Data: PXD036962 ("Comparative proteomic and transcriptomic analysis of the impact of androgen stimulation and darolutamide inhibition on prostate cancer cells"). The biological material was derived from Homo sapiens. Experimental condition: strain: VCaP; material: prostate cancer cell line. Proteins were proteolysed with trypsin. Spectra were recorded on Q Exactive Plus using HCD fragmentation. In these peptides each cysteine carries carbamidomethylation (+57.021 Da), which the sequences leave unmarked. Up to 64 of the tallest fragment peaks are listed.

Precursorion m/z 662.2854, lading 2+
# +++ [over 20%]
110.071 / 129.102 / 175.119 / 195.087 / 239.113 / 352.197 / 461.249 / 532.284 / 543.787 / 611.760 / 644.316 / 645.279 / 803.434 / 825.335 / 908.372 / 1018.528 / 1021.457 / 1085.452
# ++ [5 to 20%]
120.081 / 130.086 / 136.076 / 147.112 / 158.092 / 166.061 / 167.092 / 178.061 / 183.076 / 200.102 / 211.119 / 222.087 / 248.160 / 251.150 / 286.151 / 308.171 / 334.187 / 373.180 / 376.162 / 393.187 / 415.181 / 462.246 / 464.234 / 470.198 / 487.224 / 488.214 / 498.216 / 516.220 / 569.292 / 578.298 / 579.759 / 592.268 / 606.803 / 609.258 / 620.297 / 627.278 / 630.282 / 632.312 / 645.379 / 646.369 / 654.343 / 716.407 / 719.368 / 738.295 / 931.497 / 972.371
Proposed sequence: THLM[Oxidation]SESEW[Dioxidation]R (prob. 90%)
Protein's organism: Homo sapiens
Measured neutral mass: 1322.556 Da
Marked peaks:
| m/z | ion |
|---|---|
| 239.113 | b2 |
| 1021.457 | y8-64 |
| 908.372 | y7-64 |
| 175.119 | y1 |
| 110.071 | imm. H |
| 352.197 | b3 |
| 1085.452 | y8 |
| 825.335 | y6 |
| 611.760 | y9^2+ |
| 972.371 | y7 |
| 609.258 | y4 |
| 630.282 | p-64^2+ |
| 393.187 | y2 |
| 579.759 | y9-64^2+ |
| 158.092 | y1-17 |
| 211.119 | a2 |
| 376.162 | y2-17 |
| 334.187 | b3-18 |